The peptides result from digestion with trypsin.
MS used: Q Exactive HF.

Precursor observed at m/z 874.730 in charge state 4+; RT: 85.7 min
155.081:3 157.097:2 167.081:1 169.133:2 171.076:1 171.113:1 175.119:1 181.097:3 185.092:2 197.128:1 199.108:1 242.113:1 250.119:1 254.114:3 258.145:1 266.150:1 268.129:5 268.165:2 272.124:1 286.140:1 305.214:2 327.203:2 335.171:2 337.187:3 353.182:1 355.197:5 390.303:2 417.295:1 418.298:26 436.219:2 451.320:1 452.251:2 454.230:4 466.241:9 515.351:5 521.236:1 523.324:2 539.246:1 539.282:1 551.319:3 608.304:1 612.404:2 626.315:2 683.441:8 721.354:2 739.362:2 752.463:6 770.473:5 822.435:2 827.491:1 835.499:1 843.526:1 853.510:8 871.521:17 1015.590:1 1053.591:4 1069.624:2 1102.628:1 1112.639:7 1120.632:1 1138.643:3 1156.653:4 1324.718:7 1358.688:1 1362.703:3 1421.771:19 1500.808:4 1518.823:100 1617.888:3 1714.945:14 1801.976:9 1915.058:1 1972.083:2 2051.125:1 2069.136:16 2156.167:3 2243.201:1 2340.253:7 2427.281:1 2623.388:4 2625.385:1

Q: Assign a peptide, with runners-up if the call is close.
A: [+304.2071]-LPPASTPTSPSSPGLSPVPPPDK[+304.2071]VDGFSR - 99%

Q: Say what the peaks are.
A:
y11: 1518.823
b1: 418.298
y10: 1421.771
b6: 871.521
y17: 2069.136
y13: 1714.945
y14: 1801.976
y4: 466.241
b4: 683.441
b6-H2O: 853.510
y9: 1324.718
y20: 2340.253
y7: 1112.639
b5-H2O: 752.463
b5: 770.473
SPGL internal: 355.197
STP-H2O internal: 268.129
b2: 515.351
y11-H2O: 1500.808
PPAST internal: 454.230
b9: 1156.653
TP-H2O internal: 181.097
SPS-H2O internal: 254.114
PGLSPV internal: 551.319
b9-H2O: 1138.643
PG internal: 155.081
y12: 1617.888
y18: 2156.167
a1: 390.303
SP internal: 185.092
y16: 1972.083
PGL internal: 268.165
PGLSP internal: 452.251
b8: 1069.624
b3: 612.404
PV-CO internal: 169.133
SP-CO internal: 157.097
cleaved tag: 305.214
STP internal: 286.140
PPA internal: 266.150
TP internal: 199.108
GL internal: 171.113
y17-H2O: 2051.125
SPS internal: 272.124
PV internal: 197.128
PPAS internal: 353.182
y21: 2427.281
SP-H2O internal: 167.081
y23: 2625.385
a6: 843.526
PSSPGL internal: 539.282
SPG internal: 242.113
y19: 2243.201
y15: 1915.058
GLS internal: 258.145
y1: 175.119

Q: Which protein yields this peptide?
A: Serine/threonine-protein phosphatase 2A 56 kDa regulatory subunit beta isoform (Ppp2r5b, Q80W83), residues 5 to 33.

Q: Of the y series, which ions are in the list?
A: y1, y4, y7, y9, y10, y11, y12, y13, y14, y15, y16, y17, y18, y19, y20, y21 and y23.